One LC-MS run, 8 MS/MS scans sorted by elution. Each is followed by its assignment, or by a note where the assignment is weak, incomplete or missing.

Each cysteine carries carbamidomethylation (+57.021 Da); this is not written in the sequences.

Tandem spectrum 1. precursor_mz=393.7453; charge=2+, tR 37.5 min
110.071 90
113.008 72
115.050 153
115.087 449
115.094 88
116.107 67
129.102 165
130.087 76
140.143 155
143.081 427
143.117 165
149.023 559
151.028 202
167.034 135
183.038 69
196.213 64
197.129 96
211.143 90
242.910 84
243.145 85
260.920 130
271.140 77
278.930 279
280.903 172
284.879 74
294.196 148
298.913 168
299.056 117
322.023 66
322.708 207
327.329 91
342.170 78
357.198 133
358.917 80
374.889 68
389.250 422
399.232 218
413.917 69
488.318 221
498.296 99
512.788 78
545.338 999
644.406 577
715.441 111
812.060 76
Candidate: AAVGVK[GG]K (prob. 98%)
Fragment ions:
110.071 90 ?
113.008 72 ?
115.050 153 ?
115.087 449 a2
115.094 88 ?
116.107 67 ?
129.102 165 y1-H2O
130.087 76 y1-NH3
140.143 155 ?
143.081 427 b2
143.117 165 ?
149.023 559 ?
151.028 202 ?
167.034 135 ?
183.038 69 ?
196.213 64 ?
197.129 96 ?
211.143 90 ?
242.910 84 ?
243.145 85 ?
260.920 130 ?
271.140 77 ?
278.930 279 ?
280.903 172 ?
284.879 74 ?
294.196 148 ?
298.913 168 ?
299.056 117 ?
322.023 66 ?
322.708 207 y5 2+
327.329 91 ?
342.170 78 ?
357.198 133 ?
358.917 80 ?
374.889 68 ?
389.250 422 y2
399.232 218 int GVK[GG]
413.917 69 ?
488.318 221 y3
498.296 99 ?
512.788 78 ?
545.338 999 y4
644.406 577 y5
715.441 111 y6
812.060 76 ?

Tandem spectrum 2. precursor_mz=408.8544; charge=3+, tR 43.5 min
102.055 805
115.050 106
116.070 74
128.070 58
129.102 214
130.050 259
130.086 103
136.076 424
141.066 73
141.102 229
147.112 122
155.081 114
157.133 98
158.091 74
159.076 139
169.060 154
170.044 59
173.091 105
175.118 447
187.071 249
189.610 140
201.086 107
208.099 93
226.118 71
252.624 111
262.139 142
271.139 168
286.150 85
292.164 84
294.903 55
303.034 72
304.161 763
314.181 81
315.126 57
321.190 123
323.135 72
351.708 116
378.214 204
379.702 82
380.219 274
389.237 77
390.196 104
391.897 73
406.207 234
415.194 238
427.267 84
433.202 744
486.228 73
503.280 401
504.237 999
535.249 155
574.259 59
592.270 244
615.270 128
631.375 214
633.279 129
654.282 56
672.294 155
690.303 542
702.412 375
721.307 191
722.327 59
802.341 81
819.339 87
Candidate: K[GG]YEGEAEER (prob. 99%)
Fragment ions:
102.055 805 imm E
115.050 106 ?
116.070 74 ?
128.070 58 ?
129.102 214 ?
130.050 259 ?
130.086 103 ?
136.076 424 imm Y
141.066 73 ?
141.102 229 ?
147.112 122 ?
155.081 114 ?
157.133 98 ?
158.091 74 y1-NH3
159.076 139 int EG-CO
169.060 154 int EG-H2O
170.044 59 ?
173.091 105 int EA-CO
175.118 447 y1
187.071 249 int EG
189.610 140 ?
201.086 107 int EA
208.099 93 y3-H2O 2+
226.118 71 ?
252.624 111 y4 2+
262.139 142 ?
271.139 168 ?
286.150 85 y2-H2O
292.164 84 ?
294.903 55 ?
303.034 72 ?
304.161 763 y2
314.181 81 ?
315.126 57 ?
321.190 123 ?
323.135 72 ?
351.708 116 ?
378.214 204 a2
379.702 82 ?
380.219 274 ?
389.237 77 ?
390.196 104 ?
391.897 73 ?
406.207 234 b2
415.194 238 y3-H2O
427.267 84 ?
433.202 744 y3
486.228 73 y4-H2O
503.280 401 ?
504.237 999 y4
535.249 155 b3
574.259 59 b4-H2O
592.270 244 b4
615.270 128 y5-H2O
631.375 214 ?
633.279 129 y5
654.282 56 ?
672.294 155 y6-H2O
690.303 542 y6
702.412 375 ?
721.307 191 b5
722.327 59 ?
802.341 81 ?
819.339 87 y7

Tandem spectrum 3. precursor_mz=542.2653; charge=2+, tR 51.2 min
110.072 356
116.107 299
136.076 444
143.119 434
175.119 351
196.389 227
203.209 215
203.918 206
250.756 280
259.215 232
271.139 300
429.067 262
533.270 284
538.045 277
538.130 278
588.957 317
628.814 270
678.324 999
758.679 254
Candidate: not identified

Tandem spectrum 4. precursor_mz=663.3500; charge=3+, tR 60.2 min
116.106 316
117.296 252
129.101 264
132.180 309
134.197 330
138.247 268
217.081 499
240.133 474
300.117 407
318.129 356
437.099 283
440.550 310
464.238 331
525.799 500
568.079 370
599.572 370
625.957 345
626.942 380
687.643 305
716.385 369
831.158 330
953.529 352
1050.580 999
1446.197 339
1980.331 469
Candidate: SETAPAAPAAAPPAEK[GG]APVK (prob. 30%) or SETAPAAPAAAPPAEKAPVK[GG] (prob. 25%)
Fragment ions (best match):
116.106 316 ?
117.296 252 ?
129.101 264 y1-H2O
132.180 309 ?
134.197 330 ?
138.247 268 ?
217.081 499 b2
240.133 474 int APA
300.117 407 b3-H2O
318.129 356 b3
437.099 283 ?
440.550 310 ?
464.238 331 ?
525.799 500 y9 2+
568.079 370 ?
599.572 370 ?
625.957 345 ?
626.942 380 ?
687.643 305 ?
716.385 369 ?
831.158 330 ?
953.529 352 ?
1050.580 999 ?
1446.197 339 ?
1980.331 469 ?

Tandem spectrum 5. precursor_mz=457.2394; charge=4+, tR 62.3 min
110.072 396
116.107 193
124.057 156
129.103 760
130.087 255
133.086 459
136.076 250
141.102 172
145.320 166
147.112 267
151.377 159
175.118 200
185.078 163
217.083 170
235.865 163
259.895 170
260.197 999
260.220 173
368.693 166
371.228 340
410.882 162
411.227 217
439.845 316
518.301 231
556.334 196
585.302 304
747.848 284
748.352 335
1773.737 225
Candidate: not identified

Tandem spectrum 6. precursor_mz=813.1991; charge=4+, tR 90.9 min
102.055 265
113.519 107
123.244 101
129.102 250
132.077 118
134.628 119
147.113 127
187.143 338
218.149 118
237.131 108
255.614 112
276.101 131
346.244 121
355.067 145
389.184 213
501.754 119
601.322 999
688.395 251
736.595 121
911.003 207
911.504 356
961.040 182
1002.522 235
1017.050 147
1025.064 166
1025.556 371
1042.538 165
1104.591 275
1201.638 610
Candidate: M[Oxidation]QIFVKTLTGKTITLEVEPSDTIENVKAK (prob. 90%)
Fragment ions:
102.055 265 imm E
113.519 107 ?
123.244 101 ?
129.102 250 y1-H2O
132.077 118 ?
134.628 119 ?
147.113 127 y1
187.143 338 ?
218.149 118 y2
237.131 108 ?
255.614 112 ?
276.101 131 b2
346.244 121 y3
355.067 145 ?
389.184 213 b3
501.754 119 ?
601.322 999 y11 2+
688.395 251 y6
736.595 121 ?
911.003 207 b16 2+
911.504 356 b16 2+ iso1
961.040 182 ?
1002.522 235 ?
1017.050 147 ?
1025.064 166 b18 2+
1025.556 371 ?
1042.538 165 ?
1104.591 275 y10
1201.638 610 y11

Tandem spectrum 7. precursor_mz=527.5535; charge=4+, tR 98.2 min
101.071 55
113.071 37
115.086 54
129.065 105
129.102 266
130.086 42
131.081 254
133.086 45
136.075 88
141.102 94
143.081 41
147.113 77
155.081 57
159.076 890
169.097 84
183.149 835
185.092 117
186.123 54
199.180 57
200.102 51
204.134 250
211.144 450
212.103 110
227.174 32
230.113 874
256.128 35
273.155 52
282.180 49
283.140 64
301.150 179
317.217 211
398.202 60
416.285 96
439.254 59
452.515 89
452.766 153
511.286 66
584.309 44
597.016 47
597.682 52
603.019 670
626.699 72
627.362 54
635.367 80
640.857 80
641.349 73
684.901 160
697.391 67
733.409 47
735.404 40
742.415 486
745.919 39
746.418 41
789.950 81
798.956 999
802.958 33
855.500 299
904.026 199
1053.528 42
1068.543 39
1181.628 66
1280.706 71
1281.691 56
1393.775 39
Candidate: TGAAPIIDVVRSGYYKVLGK (prob. 99%)
Fragment ions:
101.071 55 int GA-CO
113.071 37 ?
115.086 54 int AA-CO
129.065 105 int GA
129.102 266 y1-H2O
130.086 42 y1-NH3
131.081 254 a2
133.086 45 ?
136.075 88 imm Y
141.102 94 int AP-CO
143.081 41 int AA
147.113 77 y1
155.081 57 ?
159.076 890 b2
169.097 84 int AP
183.149 835 int PI-CO
185.092 117 ?
186.123 54 y2-H2O
199.180 57 int II-CO
200.102 51 int GAA
204.134 250 y2
211.144 450 int PI
212.103 110 b3-H2O
227.174 32 int II
230.113 874 b3
256.128 35 ?
273.155 52 a4
282.180 49 int API
283.140 64 b4-H2O
301.150 179 b4
317.217 211 y3
398.202 60 b5
416.285 96 y4
439.254 59 int PIID
452.515 89 ?
452.766 153 ?
511.286 66 b6
584.309 44 ?
597.016 47 ?
597.682 52 ?
603.019 670 y16 3+
626.699 72 y17 3+
627.362 54 ?
635.367 80 y11 2+
640.857 80 ?
641.349 73 ?
684.901 160 y12 2+
697.391 67 ?
733.409 47 y13-H2O 2+
735.404 40 ?
742.415 486 y13 2+
745.919 39 ?
746.418 41 ?
789.950 81 y14-H2O 2+
798.956 999 y14 2+
802.958 33 ?
855.500 299 y15 2+
904.026 199 y16 2+
1053.528 42 ?
1068.543 39 ?
1181.628 66 ?
1280.706 71 ?
1281.691 56 ?
1393.775 39 ?

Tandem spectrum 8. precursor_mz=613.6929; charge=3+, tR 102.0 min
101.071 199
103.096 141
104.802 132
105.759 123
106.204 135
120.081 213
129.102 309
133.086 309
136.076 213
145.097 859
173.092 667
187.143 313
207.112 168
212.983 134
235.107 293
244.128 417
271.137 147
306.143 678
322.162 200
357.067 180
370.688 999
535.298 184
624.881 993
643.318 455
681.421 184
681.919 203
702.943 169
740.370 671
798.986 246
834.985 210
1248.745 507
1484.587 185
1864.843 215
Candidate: TAAYAIPMLQLLLHRK (prob. 90%)
Fragment ions:
101.071 199 imm Q
103.096 141 ?
104.802 132 ?
105.759 123 ?
106.204 135 ?
120.081 213 ?
129.102 309 y1-H2O
133.086 309 ?
136.076 213 imm Y
145.097 859 a2
173.092 667 b2
187.143 313 ?
207.112 168 ?
212.983 134 ?
235.107 293 ?
244.128 417 b3
271.137 147 ?
306.143 678 int AAY
322.162 200 ?
357.067 180 ?
370.688 999 ?
535.298 184 ?
624.881 993 y10 2+
643.318 455 ?
681.421 184 y11 2+
681.919 203 y11 2+ iso1
702.943 169 ?
740.370 671 ?
798.986 246 ?
834.985 210 ?
1248.745 507 y10
1484.587 185 ?
1864.843 215 ?

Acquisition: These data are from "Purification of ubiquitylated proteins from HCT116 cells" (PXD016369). The sample derives from Homo sapiens. Experimental condition: strain: HCT116; material: cells; health: colon carcinoma; treatment: untreated; dose: 0 M; time: 0 min; extract: di-Gly peptide enrichment of TUBE-captured ubiquitylated proteins. Digestion enzyme: trypsin. Instrument: Q Exactive.